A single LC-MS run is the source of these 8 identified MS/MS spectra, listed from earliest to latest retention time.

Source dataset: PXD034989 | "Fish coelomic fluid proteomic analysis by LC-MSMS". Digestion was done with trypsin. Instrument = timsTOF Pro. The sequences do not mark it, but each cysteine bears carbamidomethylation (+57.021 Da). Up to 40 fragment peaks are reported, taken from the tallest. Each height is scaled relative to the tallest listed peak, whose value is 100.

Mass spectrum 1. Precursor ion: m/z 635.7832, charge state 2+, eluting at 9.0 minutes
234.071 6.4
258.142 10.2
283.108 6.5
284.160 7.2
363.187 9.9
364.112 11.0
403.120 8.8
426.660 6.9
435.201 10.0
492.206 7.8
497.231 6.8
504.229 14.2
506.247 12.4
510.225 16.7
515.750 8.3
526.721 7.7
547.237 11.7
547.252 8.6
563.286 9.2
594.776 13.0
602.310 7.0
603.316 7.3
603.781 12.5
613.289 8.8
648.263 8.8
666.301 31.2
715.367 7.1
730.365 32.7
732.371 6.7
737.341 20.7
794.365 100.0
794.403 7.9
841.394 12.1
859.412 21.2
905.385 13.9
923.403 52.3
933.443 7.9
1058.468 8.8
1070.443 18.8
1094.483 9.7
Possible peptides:
- LSM[Oxidation]EGAGVM[Oxidation]SEK | confident
Error: -4.9 ppm
Peaks accounted for:
234.071 6.4 ?
258.142 10.2 y2-H2O
283.108 6.5 ?
284.160 7.2 b3-CH4SO
363.187 9.9 y3
364.112 11.0 internal SM[Oxidation]E
403.120 8.8 ?
426.660 6.9 ?
435.201 10.0 ?
492.206 7.8 y4-H2O
497.231 6.8 ?
504.229 14.2 ?
506.247 12.4 ?
510.225 16.7 y4
515.750 8.3 ?
526.721 7.7 y10-H2O^2
547.237 11.7 ?
547.252 8.6 ?
563.286 9.2 ?
594.776 13.0 ?
602.310 7.0 y6-CH4SO
603.316 7.3 ?
603.781 12.5 precursor-CH4SO^2
613.289 8.8 ?
648.263 8.8 ?
666.301 31.2 y6
715.367 7.1 ?
730.365 32.7 y8-CH4SO
732.371 6.7 ?
737.341 20.7 y7
794.365 100.0 y8
794.403 7.9 ?
841.394 12.1 ?
859.412 21.2 y9-CH4SO
905.385 13.9 y9-H2O
923.403 52.3 y9
933.443 7.9 ?
1058.468 8.8 ?
1070.443 18.8 y10
1094.483 9.7 ?

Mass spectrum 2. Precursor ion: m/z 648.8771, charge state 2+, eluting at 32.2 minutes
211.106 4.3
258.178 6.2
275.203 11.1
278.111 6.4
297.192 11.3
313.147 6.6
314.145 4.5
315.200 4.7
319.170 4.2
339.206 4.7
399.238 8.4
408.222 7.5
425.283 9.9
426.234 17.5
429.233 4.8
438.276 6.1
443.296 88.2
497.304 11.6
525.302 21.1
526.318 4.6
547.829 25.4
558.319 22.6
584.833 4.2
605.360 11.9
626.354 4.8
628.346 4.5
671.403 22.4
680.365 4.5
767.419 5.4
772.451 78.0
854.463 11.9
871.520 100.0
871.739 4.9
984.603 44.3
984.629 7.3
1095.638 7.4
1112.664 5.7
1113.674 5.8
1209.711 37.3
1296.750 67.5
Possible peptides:
- SPQIVTLDPAKK | confident
Error: -4.0 ppm
Peaks accounted for:
211.106 4.3 ?
258.178 6.2 y2-NH3
275.203 11.1 y2
278.111 6.4 ?
297.192 11.3 internal PAK
313.147 6.6 b3
314.145 4.5 ?
315.200 4.7 ?
319.170 4.2 ?
339.206 4.7 ?
399.238 8.4 ?
408.222 7.5 b4-H2O
425.283 9.9 y4-H2O
426.234 17.5 b4
429.233 4.8 internal VTLD
438.276 6.1 ?
443.296 88.2 y4
497.304 11.6 a5
525.302 21.1 b5
526.318 4.6 ?
547.829 25.4 y10-H2O^2
558.319 22.6 y5
584.833 4.2 ?
605.360 11.9 y11^2
626.354 4.8 b6
628.346 4.5 ?
671.403 22.4 y6
680.365 4.5 ?
767.419 5.4 ?
772.451 78.0 y7
854.463 11.9 b8
871.520 100.0 y8
871.739 4.9 ?
984.603 44.3 y9
984.629 7.3 ?
1095.638 7.4 y10-NH3
1112.664 5.7 y10
1113.674 5.8 y10 13C
1209.711 37.3 y11
1296.750 67.5 precursor

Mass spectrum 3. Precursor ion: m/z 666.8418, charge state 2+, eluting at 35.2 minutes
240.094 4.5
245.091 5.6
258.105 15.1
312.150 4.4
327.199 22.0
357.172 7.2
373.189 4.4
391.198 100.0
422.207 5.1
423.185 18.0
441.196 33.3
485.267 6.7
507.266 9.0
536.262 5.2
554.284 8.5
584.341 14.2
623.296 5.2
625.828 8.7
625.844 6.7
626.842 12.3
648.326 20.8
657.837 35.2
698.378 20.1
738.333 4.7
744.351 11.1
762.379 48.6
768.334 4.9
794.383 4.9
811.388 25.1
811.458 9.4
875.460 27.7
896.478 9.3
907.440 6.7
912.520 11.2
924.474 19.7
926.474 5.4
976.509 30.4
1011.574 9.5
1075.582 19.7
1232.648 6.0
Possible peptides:
- QEVTLNSGIPM[Oxidation]K | confident
Error: -4.8 ppm
Peaks accounted for:
240.094 4.5 b2-H2O
245.091 5.6 ?
258.105 15.1 b2
312.150 4.4 ?
327.199 22.0 y3-CH4SO
357.172 7.2 b3
373.189 4.4 y3-H2O
391.198 100.0 y3
422.207 5.1 ?
423.185 18.0 ?
441.196 33.3 b4-NH3
485.267 6.7 ?
507.266 9.0 ?
536.262 5.2 ?
554.284 8.5 b5-NH3
584.341 14.2 ?
623.296 5.2 ?
625.828 8.7 ?
625.844 6.7 ?
626.842 12.3 ?
648.326 20.8 y6
657.837 35.2 precursor-H2O^2
698.378 20.1 y7-CH4SO
738.333 4.7 ?
744.351 11.1 y7-H2O
762.379 48.6 y7
768.334 4.9 ?
794.383 4.9 ?
811.388 25.1 b8-H2O
811.458 9.4 y8-CH4SO
875.460 27.7 y8
896.478 9.3 ?
907.440 6.7 ?
912.520 11.2 ?
924.474 19.7 b9-H2O
926.474 5.4 ?
976.509 30.4 y9
1011.574 9.5 y10-CH4SO
1075.582 19.7 y10
1232.648 6.0 ?

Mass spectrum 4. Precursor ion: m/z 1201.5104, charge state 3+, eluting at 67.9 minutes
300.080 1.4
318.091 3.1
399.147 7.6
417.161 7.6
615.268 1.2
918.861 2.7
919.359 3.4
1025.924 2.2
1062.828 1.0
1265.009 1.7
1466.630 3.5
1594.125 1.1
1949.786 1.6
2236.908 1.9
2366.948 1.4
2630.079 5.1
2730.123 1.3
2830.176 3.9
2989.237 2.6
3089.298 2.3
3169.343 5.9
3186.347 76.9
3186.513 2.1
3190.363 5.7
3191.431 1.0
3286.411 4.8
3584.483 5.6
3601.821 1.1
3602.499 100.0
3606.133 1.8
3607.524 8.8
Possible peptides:
- DDSVPTGTTVTYEWTLPESHSPSSEDSNCM[Oxidation]TR | probable
Error: -0.1 ppm
Peaks accounted for:
300.080 1.4 b3-H2O
318.091 3.1 b3
399.147 7.6 b4-H2O
417.161 7.6 b4
615.268 1.2 b6
918.861 2.7 y16^2
919.359 3.4 y16^2 13C
1025.924 2.2 y18^2
1062.828 1.0 ?
1265.009 1.7 y21^2
1466.630 3.5 ?
1594.125 1.1 ?
1949.786 1.6 y17
2236.908 1.9 y19
2366.948 1.4 ?
2630.079 5.1 y22
2730.123 1.3 ?
2830.176 3.9 y24
2989.237 2.6 ?
3089.298 2.3 y27
3169.343 5.9 y28-NH3
3186.347 76.9 y28
3186.513 2.1 ?
3190.363 5.7 ?
3191.431 1.0 ?
3286.411 4.8 ?
3584.483 5.6 ?
3601.821 1.1 ?
3602.499 100.0 precursor
3606.133 1.8 ?
3607.524 8.8 ?

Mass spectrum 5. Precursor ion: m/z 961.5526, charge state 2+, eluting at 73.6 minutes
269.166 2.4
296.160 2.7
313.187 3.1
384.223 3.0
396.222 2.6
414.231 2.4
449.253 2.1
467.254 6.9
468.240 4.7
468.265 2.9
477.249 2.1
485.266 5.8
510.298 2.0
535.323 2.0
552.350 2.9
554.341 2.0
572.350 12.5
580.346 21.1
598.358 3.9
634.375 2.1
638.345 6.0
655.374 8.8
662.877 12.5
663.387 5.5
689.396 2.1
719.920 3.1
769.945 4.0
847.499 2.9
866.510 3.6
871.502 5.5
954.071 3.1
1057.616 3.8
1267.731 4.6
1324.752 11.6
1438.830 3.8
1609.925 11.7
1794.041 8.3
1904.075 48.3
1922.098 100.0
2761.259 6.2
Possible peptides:
- QALATIGPISVAIDATKPR | confident
Error: -4.7 ppm
Peaks accounted for:
269.166 2.4 ?
296.160 2.7 b3-NH3
313.187 3.1 b3
384.223 3.0 b4
396.222 2.6 ?
414.231 2.4 ?
449.253 2.1 ?
467.254 6.9 b5-H2O
468.240 4.7 b5-NH3
468.265 2.9 ?
477.249 2.1 ?
485.266 5.8 b5
510.298 2.0 ?
535.323 2.0 ?
552.350 2.9 ?
554.341 2.0 y5-H2O
572.350 12.5 y5
580.346 21.1 b6-H2O
598.358 3.9 b6
634.375 2.1 y12^2
638.345 6.0 b7-NH3
655.374 8.8 b7
662.877 12.5 y13^2
663.387 5.5 ?
689.396 2.1 ?
719.920 3.1 ?
769.945 4.0 y15^2
847.499 2.9 b9-H2O
866.510 3.6 ?
871.502 5.5 y8
954.071 3.1 ?
1057.616 3.8 ?
1267.731 4.6 y12
1324.752 11.6 y13
1438.830 3.8 ?
1609.925 11.7 y16
1794.041 8.3 y18
1904.075 48.3 ?
1922.098 100.0 precursor
2761.259 6.2 ?

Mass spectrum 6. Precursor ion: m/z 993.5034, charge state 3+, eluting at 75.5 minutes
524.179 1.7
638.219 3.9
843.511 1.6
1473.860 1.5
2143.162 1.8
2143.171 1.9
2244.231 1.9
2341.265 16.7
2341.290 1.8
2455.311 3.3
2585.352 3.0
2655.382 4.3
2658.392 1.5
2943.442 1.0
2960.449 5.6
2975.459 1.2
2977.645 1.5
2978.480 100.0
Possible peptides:
- YCAENPTCPAELVRPIHELAIQAVAR | probable
Error: -0.6 ppm
Peaks accounted for:
524.179 1.7 b4
638.219 3.9 b5
843.511 1.6 y15^2
1473.860 1.5 y13
2143.162 1.8 ?
2143.171 1.9 y19
2244.231 1.9 y20
2341.265 16.7 ?
2341.290 1.8 y21
2455.311 3.3 y22
2585.352 3.0 ?
2655.382 4.3 y24
2658.392 1.5 ?
2943.442 1.0 ?
2960.449 5.6 ?
2975.459 1.2 ?
2977.645 1.5 ?
2978.480 100.0 precursor

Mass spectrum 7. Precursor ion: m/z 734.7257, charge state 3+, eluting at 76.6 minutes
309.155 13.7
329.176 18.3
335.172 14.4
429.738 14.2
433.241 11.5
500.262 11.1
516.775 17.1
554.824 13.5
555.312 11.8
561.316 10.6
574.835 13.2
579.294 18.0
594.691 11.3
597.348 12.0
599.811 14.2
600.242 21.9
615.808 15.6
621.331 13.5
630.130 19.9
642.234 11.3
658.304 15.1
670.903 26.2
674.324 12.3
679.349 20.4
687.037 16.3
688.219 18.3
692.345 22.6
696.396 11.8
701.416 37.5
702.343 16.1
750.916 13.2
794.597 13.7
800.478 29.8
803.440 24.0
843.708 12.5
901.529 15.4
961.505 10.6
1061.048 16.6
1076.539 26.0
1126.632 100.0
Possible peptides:
- RSFGLEITGDPGATVGLVAVDK | probable
Error: -6.3 ppm
Peaks accounted for:
309.155 13.7 ?
329.176 18.3 ?
335.172 14.4 ?
429.738 14.2 ?
433.241 11.5 ?
500.262 11.1 ?
516.775 17.1 ?
554.824 13.5 y12-H2O^2
555.312 11.8 y12-NH3^2
561.316 10.6 b5
574.835 13.2 ?
579.294 18.0 ?
594.691 11.3 ?
597.348 12.0 ?
599.811 14.2 ?
600.242 21.9 ?
615.808 15.6 b12^2
621.331 13.5 y13^2
630.130 19.9 ?
642.234 11.3 ?
658.304 15.1 ?
670.903 26.2 ?
674.324 12.3 ?
679.349 20.4 ?
687.037 16.3 ?
688.219 18.3 ?
692.345 22.6 ?
696.396 11.8 ?
701.416 37.5 y7
702.343 16.1 ?
750.916 13.2 ?
794.597 13.7 ?
800.478 29.8 y8
803.440 24.0 b7
843.708 12.5 ?
901.529 15.4 y9
961.505 10.6 b9
1061.048 16.6 ?
1076.539 26.0 b10
1126.632 100.0 y12

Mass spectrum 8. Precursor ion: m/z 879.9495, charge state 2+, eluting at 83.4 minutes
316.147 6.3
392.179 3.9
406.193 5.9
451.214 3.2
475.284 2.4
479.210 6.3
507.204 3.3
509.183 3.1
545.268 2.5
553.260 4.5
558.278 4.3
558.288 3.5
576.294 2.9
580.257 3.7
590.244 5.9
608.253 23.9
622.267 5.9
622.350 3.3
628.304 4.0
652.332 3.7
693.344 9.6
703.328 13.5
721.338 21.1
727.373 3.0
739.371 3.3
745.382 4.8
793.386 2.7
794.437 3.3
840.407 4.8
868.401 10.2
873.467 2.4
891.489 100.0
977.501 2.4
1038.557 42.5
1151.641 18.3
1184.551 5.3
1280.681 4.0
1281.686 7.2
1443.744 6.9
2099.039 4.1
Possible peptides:
- TDVYELFPATFQTVK | confident
Error: -1.8 ppm
Peaks accounted for:
316.147 6.3 b3
392.179 3.9 internal VYE
406.193 5.9 internal YEL
451.214 3.2 a4
475.284 2.4 y4
479.210 6.3 b4
507.204 3.3 internal DVYE
509.183 3.1 ?
545.268 2.5 internal PATFQ
553.260 4.5 internal YELF
558.278 4.3 ?
558.288 3.5 ?
576.294 2.9 ?
580.257 3.7 a5
590.244 5.9 b5-H2O
608.253 23.9 b5
622.267 5.9 ?
622.350 3.3 y5
628.304 4.0 ?
652.332 3.7 ?
693.344 9.6 a6
703.328 13.5 b6-H2O
721.338 21.1 b6
727.373 3.0 ?
739.371 3.3 ?
745.382 4.8 ?
793.386 2.7 ?
794.437 3.3 y7
840.407 4.8 a7
868.401 10.2 b7
873.467 2.4 ?
891.489 100.0 y8
977.501 2.4 ?
1038.557 42.5 y9
1151.641 18.3 y10
1184.551 5.3 ?
1280.681 4.0 y11
1281.686 7.2 ?
1443.744 6.9 y12
2099.039 4.1 ?